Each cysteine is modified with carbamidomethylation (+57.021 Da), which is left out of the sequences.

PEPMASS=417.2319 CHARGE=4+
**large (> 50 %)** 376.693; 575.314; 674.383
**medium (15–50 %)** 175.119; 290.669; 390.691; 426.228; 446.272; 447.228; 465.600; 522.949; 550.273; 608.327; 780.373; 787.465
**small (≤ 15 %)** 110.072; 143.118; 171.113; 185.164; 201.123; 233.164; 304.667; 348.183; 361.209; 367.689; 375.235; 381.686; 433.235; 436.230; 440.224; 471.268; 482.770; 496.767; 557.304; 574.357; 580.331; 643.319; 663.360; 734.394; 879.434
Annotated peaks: 110.07 H immonium; 175.12 y1; 201.12 internal SI; 375.24 y3; 440.22 b8(2+); 446.27 y4; 465.60 y12(3+); 471.27 internal LRNS; 496.77 b9(2+); 522.95 y14(3+); 557.30 y5-H2O; 575.31 y5; 674.38 y6; 787.47 y7; 879.43 b8
Rank 1: VGDLRNSHIVEASIR
Match confidence: 99%
Elemental formula: C70H120N24O23; Monoisotopic mass: 1664.8958 Da; Precursor mass error: +1.6 ppm; Cleavages seen: 8 of 14; Precursor neutral mass: 1664.898 Da; Order not fixed by the main ion series: G2-D3, L4-H8, S13-I14

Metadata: Sample source (organism): Homo sapiens. Proteolytic enzyme: trypsin. Method used for fragmentation: HCD.